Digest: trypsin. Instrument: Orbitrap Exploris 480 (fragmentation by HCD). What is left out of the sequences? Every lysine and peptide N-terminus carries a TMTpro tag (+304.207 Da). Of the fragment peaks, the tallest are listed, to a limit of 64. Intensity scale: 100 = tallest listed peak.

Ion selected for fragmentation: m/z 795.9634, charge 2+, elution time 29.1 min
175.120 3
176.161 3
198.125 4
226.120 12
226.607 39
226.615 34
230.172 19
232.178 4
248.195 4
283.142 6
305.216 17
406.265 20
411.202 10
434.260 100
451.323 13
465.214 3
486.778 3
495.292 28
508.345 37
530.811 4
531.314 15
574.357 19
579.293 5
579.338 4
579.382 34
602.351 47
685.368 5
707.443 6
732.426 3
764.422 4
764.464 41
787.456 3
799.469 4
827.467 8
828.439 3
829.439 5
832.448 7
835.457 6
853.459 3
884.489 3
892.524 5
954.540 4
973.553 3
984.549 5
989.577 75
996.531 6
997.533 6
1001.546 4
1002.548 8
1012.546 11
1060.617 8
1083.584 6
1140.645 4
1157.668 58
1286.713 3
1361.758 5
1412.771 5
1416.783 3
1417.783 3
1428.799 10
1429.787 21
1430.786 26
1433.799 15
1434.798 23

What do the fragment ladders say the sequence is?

A neutral mass of 1589.912 Da follows from the precursor at m/z 795.9634 with charge 2+.

y series, read from the C-terminus, beginning at water plus a proton (19.018):
y1 451.323: +432.305 = K(+304.21)
y2 508.345: +57.022 = G
y3 579.382: +71.037 = A
y4 707.443: +128.061 = Q
y5 764.464: +57.021 = G
y6 892.524: +128.060 = Q
y7 989.577: +97.053 = P
y8 1060.617: +71.040 = A
y9 1157.668: +97.051 = P
Going from the last y ion to the whole peptide (MH+): 433.25 = E with the terminal +304.21

b series (read from the N-terminus; start 1.007, a proton):
b1 434.260: +433.253 = E with the terminal +304.21
b2 531.314: +97.054 = P
b3 602.351: +71.037 = A
b5 827.467: +225.116 = a gap consistent with P + Q
b6 884.489: +57.022 = G
b7 1012.546: +128.057 = Q
b8 1083.584: +71.038 = A
Step from the final b ion to the whole peptide (MH+ - H2O): 489.32 = a gap consistent with G + K(+304.21)

Answer: the peptide is EPAPQGQAGK, with calculated mass 1589.902 Da.

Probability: 0.99
Annotation: 198.125 [internal PQ-CO], 226.120 [internal PQ], 283.142 [internal PQG], 305.216 [cleaved tag], 406.265 [a1], 411.202 [internal PQGQ], 434.260 [b1], 451.323 [y1], 486.778 [y7-NH3++], 495.292 [y7++], 508.345 [y2], 530.811 [y8++], 531.314 [b2], 574.357 [a3], 579.293 [internal PAPQGQ], 579.338 [y9++], 579.382 [y3], 602.351 [b3], 707.443 [y4], 764.464 [y5], 787.456 [prec-NH3++], 799.469 [a5], 827.467 [b5], 884.489 [b6], 892.524 [y6], 984.549 [a7], 989.577 [y7], 1012.546 [b7], 1060.617 [y8], 1083.584 [b8], 1140.645 [y9-NH3], 1157.668 [y9]